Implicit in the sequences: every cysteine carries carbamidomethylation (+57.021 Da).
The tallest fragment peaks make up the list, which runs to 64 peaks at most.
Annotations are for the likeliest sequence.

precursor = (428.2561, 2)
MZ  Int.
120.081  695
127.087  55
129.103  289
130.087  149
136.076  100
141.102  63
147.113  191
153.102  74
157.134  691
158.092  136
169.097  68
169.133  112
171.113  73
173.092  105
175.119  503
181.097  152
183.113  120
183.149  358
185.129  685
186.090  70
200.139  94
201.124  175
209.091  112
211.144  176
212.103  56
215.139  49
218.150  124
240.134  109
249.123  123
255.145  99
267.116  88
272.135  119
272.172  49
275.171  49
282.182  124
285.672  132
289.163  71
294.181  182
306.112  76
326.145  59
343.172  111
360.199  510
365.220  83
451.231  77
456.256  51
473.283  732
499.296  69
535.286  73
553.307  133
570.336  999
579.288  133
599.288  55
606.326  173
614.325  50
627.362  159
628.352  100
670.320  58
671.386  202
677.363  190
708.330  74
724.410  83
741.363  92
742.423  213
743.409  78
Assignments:
a2	157.134
y1-NH3	158.092
int AT	173.092
y1	175.119
int PL-CO	183.149
b2	185.129
int AN	186.090
int PL	211.144
y2-NH3	272.135
int PLA	282.182
y5^2	285.672
y2	289.163
y3-NH3	343.172
y3	360.199
b4-H2O	365.220
y4-NH3	456.256
y4	473.283
y5-NH3	553.307
y5	570.336
y6	671.386
y7-H2O	724.410
y7	742.423
Call: IATPLANR
Assignment confidence: almost certain
Intensity explained: 56%
Cleavages seen: 7 of 7
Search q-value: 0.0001
Protein: Secreted 5'-nucleotidase (PMI0047, B4F2Y3)
Protein positions: 339-346
Observed mass: 854.498 Da
Residues whose order the peaks leave open: none

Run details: Organisms in this study: Candida albicans and Proteus mirabilis HI4320. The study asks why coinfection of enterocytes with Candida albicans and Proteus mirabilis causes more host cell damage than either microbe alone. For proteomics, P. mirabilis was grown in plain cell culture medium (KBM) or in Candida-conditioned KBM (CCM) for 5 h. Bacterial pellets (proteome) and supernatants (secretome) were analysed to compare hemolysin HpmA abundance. Sample details: strain: HI4320; medium: KBM cell culture medium; treatment: none (unconditioned medium); time: 5 h. The protein sample was treated with trypsin for digestion. Measured on Q Exactive HF.